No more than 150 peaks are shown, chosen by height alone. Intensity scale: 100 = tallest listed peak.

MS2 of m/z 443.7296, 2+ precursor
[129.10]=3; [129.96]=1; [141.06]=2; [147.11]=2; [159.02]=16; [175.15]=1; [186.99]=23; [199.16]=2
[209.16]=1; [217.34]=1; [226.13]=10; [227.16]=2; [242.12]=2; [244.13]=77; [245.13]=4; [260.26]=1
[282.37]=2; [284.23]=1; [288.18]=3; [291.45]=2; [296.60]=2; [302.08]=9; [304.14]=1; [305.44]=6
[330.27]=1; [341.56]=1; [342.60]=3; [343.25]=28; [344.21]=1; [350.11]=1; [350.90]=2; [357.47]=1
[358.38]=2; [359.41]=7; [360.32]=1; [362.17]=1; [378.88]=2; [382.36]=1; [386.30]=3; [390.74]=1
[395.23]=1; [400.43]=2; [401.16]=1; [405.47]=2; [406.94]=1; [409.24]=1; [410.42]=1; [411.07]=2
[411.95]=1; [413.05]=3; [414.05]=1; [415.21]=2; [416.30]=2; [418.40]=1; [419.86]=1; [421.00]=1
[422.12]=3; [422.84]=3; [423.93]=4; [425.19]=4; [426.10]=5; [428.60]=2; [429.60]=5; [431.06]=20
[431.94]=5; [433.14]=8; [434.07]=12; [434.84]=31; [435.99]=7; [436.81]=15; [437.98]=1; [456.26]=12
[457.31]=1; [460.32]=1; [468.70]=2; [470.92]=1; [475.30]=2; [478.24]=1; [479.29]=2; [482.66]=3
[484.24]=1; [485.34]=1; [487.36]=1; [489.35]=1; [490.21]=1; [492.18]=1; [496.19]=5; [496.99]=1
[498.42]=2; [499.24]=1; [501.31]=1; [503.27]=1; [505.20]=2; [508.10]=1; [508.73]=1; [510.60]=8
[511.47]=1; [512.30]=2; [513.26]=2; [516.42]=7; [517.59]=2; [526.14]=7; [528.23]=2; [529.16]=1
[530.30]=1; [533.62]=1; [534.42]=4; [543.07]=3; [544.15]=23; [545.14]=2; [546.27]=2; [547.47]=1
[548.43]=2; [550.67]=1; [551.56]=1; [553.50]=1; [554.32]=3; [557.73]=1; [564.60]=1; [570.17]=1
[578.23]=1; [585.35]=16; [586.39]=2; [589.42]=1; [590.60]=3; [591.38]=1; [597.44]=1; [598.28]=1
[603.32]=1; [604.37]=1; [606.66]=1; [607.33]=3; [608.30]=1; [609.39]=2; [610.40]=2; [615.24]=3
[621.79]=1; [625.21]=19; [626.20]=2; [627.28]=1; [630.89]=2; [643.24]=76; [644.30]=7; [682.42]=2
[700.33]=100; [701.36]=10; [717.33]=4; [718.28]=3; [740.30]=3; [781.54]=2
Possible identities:
1. DADEIVPK (confident, 99%)
Calculated mass: 885.4444 Da; Mass error: +0.3 ppm; Bonds covered: 6 of 7; Neutral mass: 885.445 Da; Stretches of unproven order: D1-A2
Annotated peaks: y1 147.11, y2 244.13, y3 343.25, y4 456.26, y5 585.35, y6 700.33, b2 186.99, b3 302.08, b4 431.06, b5 544.15, b6 643.24, b7 740.30, y1-H2O 129.10, y2-H2O 226.13, y6-H2O 682.42, b4-H2O 413.05, b5-H2O 526.14, b6-H2O 625.21, a2 159.02, a6 615.24, precursor-H2O²⁺ 434.84, b4 M+1 431.94, y4 M+1 457.31, b5 M+1 545.14, y5 M+1 586.39, b6-H2O M+1 626.20, b6 M+1 644.30, y6 M+1 701.36

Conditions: The sample was taken from Lathyrus oleraceus. Experimental condition: strain: k-3358 (low responsive); material: root; treatment: Rhizobium leguminosarum bv. viciae RCAM 1026 + arbuscular mycorrhizal fungi; time: 4 weeks growth; medium: non-sterile soil. Proteins were proteolysed with trypsin. Fragmentation was carried out by CID, with LTQ Orbitrap as the instrument. Low-resolution MS/MS; allow 0.5 m/z on fragment masses.